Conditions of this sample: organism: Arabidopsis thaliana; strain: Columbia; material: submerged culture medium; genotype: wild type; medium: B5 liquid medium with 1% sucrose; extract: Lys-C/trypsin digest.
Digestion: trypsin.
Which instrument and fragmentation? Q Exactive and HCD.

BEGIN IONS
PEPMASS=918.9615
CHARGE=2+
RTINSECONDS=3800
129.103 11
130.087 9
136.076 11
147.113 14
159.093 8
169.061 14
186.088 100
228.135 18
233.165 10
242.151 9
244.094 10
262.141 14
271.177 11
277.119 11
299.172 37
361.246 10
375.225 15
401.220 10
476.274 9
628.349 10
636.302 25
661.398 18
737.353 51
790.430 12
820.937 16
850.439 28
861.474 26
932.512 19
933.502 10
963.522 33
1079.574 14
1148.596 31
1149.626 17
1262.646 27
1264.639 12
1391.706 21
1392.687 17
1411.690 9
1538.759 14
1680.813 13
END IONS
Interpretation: ANIFENGQLLTC(cam)TLDK
Confidence: almost certain
Calculated mass: 1835.9087 Da
Cleavages seen: 12 of 15
Protein: Xyloglucan endotransglucosylase/hydrolase protein 14 (XTH14, Q9ZSU4)
Residues: 43-58
Residues whose order the peaks leave open: A1-N2, F4-E5, G7-Q8
Fragment matches: 147.113 -> y1; 262.141 -> y2; 375.225 -> y3; 476.274 -> y4; 636.302 -> y5; 737.353 -> y6; 850.439 -> y7; 963.522 -> y8; 1148.596 -> y10; 1262.646 -> y11; 1538.759 -> y13; 186.088 -> b2; 299.172 -> b3; 129.103 -> y1-H2O; 130.087 -> y1-NH3; 169.061 -> b2-NH3; 271.177 -> a3; 228.135 -> internal NI; 242.151 -> internal QL; 244.094 -> internal EN; 277.119 -> internal FE